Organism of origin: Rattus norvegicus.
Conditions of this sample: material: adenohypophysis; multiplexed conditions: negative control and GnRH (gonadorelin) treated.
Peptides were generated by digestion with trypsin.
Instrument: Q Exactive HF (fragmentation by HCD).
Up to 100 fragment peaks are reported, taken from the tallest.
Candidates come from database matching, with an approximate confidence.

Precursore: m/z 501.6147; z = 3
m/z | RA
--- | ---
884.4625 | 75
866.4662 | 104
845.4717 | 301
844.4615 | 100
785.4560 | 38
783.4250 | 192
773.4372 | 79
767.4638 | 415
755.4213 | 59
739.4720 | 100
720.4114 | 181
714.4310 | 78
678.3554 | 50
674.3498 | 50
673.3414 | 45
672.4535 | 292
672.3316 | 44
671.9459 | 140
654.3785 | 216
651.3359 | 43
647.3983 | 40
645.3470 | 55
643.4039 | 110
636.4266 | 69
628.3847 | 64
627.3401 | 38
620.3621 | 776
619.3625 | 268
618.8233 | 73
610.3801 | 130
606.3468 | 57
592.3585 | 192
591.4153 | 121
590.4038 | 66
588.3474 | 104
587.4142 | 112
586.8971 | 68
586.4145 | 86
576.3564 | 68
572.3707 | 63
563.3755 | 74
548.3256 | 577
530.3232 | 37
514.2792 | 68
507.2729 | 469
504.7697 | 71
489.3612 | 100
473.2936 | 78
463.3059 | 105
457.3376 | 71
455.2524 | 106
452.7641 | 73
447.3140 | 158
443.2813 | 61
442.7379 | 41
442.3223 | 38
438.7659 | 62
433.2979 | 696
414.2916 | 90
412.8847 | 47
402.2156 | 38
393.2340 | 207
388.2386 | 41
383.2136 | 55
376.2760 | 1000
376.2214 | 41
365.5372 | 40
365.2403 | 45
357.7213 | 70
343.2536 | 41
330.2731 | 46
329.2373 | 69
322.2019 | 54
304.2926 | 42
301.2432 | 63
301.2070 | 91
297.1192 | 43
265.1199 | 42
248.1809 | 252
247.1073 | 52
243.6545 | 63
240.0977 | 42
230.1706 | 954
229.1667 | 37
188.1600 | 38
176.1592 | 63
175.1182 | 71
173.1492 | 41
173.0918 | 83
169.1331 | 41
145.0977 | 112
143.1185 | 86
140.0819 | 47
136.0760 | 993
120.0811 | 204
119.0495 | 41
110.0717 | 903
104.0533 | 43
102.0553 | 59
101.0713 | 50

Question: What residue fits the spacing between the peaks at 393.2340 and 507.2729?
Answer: Measured gap 114.0389 versus residue mass 114.0429: a match to asparagine (N).

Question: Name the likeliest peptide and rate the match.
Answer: (+229.16)-YNLYTADGK(+229.16)
Confidence in the match: secure
Runners-up: none

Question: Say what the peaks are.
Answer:
376.2760: y(1)
136.0760: immonium Y
230.1706: cleaved tag
620.3621: b(3)
433.2979: y(2)
548.3256: y(3)
507.2729: b(2)
619.3625: y(4)
393.2340: b(1)
783.4250: b(4)
720.4114: y(5)
145.0977: int TA-CO
866.4662: b(5)-H2O
173.0918: int TA
247.1073: int YT-H2O
365.2403: a(1)
265.1199: int YT